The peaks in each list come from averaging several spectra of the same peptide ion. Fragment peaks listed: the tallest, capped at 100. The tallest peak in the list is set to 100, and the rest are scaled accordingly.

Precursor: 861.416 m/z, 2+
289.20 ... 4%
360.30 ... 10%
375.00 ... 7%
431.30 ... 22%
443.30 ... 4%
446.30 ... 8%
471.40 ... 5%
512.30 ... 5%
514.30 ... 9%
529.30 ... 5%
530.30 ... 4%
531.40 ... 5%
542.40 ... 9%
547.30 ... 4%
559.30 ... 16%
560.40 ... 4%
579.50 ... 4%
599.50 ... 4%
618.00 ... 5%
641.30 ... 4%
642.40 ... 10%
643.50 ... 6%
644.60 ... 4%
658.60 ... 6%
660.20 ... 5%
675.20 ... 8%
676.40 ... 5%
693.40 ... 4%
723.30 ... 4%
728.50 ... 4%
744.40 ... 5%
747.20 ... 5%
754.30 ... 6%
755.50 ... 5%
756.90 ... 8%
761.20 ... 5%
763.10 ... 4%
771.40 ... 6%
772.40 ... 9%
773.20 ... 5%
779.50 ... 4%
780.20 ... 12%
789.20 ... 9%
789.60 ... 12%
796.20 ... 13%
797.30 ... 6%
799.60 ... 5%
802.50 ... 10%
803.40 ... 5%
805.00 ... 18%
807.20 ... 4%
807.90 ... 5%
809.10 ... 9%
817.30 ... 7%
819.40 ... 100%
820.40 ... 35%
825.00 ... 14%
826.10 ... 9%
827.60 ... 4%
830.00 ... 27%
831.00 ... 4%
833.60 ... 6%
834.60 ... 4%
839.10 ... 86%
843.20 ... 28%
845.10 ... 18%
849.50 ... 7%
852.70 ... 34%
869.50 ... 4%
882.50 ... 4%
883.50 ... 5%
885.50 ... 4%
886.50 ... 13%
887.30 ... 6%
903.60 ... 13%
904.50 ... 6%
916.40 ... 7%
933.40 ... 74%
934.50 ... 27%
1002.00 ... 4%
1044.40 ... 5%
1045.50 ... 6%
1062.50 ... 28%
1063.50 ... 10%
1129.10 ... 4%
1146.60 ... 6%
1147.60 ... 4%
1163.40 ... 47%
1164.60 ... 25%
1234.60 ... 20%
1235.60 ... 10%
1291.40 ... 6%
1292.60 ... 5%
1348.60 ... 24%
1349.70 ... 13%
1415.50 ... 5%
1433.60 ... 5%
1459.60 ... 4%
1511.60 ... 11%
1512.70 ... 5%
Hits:
1. LPYNATENPYQAANR - 99%
PTMs: none; Theoretical neutral mass: 1720.8169 Da; Cleavages seen: 11 of 14; Protein match: Ubiquitin homeostasis protein lub1 (lub1, O94289); Position in protein: 401-415; Protein's organism: Schizosaccharomyces pombe; Order not fixed by the main ion series: P9-Q11, N14-R15
Labelled peaks:
y7: 819.40
y8: 933.40
y10: 1163.40
y7 iso1: 820.40
prec-H2O(2+): 852.70
y9: 1062.50
y8 iso1: 934.50
y10 iso1: 1164.60
y12: 1348.60
y4: 431.30
y11: 1234.60
y14(2+): 805.00
y5 or b5: 559.30
b8-NH3: 886.50
b8: 903.60
y12 iso1: 1349.70
b7: 789.60
y13: 1511.60
y9 iso1: 1063.50
y7-NH3: 802.50
y11 iso1: 1235.60
b6-H2O: 642.40
y3: 360.30
b5-NH3 or y5-NH3: 542.40
b7-NH3: 772.40
y8-NH3: 916.40
b8 iso1: 904.50
b7-H2O: 771.40
y9-NH3: 1045.50
y9-H2O: 1044.40
b6: 660.20
a5: 531.40
y13 iso1: 1512.70
b13: 1433.60
y7-NH3 iso1: 803.40
b8-H2O: 885.50
y2: 289.20

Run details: This one is from Schizosaccharomyces pombe. Dissociation method: CID. Fragment masses are of low resolution, good to about 0.5 m/z.